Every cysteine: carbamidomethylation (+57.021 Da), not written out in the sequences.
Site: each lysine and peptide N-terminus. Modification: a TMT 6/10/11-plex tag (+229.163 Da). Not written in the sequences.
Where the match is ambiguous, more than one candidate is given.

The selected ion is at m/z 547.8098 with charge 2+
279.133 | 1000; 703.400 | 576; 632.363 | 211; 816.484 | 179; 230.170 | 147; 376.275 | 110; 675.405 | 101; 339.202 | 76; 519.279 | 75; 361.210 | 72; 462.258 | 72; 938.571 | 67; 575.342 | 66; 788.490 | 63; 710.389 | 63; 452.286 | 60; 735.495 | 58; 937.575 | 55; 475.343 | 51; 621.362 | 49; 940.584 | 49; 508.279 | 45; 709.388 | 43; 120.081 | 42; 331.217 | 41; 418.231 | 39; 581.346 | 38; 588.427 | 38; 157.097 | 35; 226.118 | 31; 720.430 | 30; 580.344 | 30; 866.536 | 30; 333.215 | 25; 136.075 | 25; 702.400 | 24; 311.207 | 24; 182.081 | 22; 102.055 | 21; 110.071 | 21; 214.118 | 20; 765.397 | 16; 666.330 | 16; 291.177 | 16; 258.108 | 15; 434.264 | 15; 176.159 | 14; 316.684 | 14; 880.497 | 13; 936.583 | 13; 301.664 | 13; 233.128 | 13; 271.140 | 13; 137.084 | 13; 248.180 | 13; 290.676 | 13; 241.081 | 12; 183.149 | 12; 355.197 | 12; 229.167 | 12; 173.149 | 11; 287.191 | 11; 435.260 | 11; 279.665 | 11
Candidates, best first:
1) TMIGALPY (99%)
Formula: C48[13C]4H84N9[15N]O13S
Calculated mass: 1093.6045 Da
Mass error: +0.5 ppm
Share of listed intensity explained: 63%
Cleavages seen: 7 of 7
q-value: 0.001
Protein match: Serine/threonine protein kinase (E8L03_11370, A0ABX6NGU4)
Order not fixed by the main ion series: none
Peaks accounted for: 136.075 is imm(Y); 182.081 is y1+; 230.170 is cleaved tag; 279.133 is y2+; 331.217 is b1+; 339.202 is internal GALP; 434.264 is a2+; 462.258 is b2+; 575.342 is b3+; 632.363 is b4+; 675.405 is a5+; 703.400 is b5+; 788.490 is a6+; 816.484 is b6+

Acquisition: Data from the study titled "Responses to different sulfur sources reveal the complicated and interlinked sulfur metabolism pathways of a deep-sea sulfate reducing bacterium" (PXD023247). In terms of species, the sample is from Oceanidesulfovibrio marinus. Sample conditions: run type: fraction series; strain: CS1; material: cells. The sample was digested using trypsin. Mass spectrometer: Q Exactive Plus. Fragmentation method: HCD.